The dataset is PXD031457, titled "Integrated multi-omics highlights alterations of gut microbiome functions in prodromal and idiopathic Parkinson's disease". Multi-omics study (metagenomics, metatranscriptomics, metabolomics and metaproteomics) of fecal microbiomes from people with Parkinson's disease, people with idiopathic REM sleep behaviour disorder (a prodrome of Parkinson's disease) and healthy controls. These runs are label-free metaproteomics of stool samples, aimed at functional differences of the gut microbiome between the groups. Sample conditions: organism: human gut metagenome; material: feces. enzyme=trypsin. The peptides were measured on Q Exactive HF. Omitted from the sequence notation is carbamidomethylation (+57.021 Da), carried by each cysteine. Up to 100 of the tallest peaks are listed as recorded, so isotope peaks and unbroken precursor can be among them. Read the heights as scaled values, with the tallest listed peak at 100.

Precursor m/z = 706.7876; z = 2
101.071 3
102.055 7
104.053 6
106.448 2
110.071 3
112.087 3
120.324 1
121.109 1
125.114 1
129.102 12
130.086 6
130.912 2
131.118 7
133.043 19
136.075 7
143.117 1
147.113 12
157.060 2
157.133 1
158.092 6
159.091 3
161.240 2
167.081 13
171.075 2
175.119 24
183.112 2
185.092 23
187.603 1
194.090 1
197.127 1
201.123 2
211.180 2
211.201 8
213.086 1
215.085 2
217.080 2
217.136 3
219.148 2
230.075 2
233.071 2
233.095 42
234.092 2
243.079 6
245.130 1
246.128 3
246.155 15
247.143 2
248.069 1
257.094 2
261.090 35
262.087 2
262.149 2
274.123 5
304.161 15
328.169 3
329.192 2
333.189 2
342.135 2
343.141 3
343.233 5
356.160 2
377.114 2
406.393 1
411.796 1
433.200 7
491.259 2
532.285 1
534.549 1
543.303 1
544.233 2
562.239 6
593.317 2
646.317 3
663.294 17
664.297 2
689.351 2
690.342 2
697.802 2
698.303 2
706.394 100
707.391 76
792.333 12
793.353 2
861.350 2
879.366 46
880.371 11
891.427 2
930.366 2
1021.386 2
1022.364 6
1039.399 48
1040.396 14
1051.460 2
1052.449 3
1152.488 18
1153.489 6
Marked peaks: -
Top hit: no reliable match
Precursor neutral mass: 1411.561 Da